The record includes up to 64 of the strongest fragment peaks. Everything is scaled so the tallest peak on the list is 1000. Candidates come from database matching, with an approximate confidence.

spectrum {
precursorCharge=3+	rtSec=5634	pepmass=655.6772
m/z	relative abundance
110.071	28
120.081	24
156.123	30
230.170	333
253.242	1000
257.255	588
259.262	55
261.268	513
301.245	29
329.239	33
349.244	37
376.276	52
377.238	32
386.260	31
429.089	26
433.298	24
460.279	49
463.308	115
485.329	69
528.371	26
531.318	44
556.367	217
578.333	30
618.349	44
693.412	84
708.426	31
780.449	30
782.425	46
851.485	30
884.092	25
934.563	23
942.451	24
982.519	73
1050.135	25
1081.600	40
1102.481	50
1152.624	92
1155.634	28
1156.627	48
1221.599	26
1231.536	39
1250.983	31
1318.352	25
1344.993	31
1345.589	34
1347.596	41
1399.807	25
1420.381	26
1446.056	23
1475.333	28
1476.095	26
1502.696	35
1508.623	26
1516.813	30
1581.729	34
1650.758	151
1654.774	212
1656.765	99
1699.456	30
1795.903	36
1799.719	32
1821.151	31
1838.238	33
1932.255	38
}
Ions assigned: 230.170 = cleaved tag, 463.308 = y2, 376.276 = y1, 1102.481 = y7, 782.425 = y5, 1231.536 = y8, 349.244 = a1, 1502.696 = b8, 377.238 = b1, 578.333 = y3, 120.081 = immonium F, 942.451 = y6
Proposed sequence: [TMT6plex]-FK[TMT6plex]EC[Carbamidomethyl]C[Carbamidomethyl]GFDSK[TMT6plex] (confidence 0.90)
PTMs: a TMT 6/10/11-plex tag on the N-terminus, a TMT 6/10/11-plex tag on K2, carbamidomethylation on C4, carbamidomethylation on C5 and a TMT 6/10/11-plex tag on K10
Chemical formula: C78[13C]12H140N17[15N]3O24S2
Calculated mass: 1964.0104 Da
Precursor mass error: -0.3 ppm
Matched intensity: 16%
Measured neutral mass: 1964.010 Da

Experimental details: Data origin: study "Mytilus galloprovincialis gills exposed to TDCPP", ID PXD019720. The sample is from Mytilus galloprovincialis. Mediterranean mussels were exposed for 7 and 28 days to seawater (control), an acetone solvent control, or 10 µg/L of the flame retardant TDCPP, and their gill proteomes were compared. Gill protein pools from the six treatments were labelled with TMT 6-plex, with one pool per treatment in each of three multiplexed experiments. Each experiment was split into eight high-pH reversed-phase fractions. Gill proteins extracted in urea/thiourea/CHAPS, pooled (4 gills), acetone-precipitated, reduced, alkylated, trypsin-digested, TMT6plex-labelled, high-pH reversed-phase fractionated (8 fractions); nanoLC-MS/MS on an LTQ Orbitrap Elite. Sample conditions: run type: fraction series; material: gills; mixed conditions: control, solvent control (acetone) and TDCPP 10 µg/L at 7 and 28 days; extract: high pH reversed-phase peptide fraction; fraction: fraction 6. The protease here was trypsin. Instrument for these spectra: LTQ Orbitrap Elite.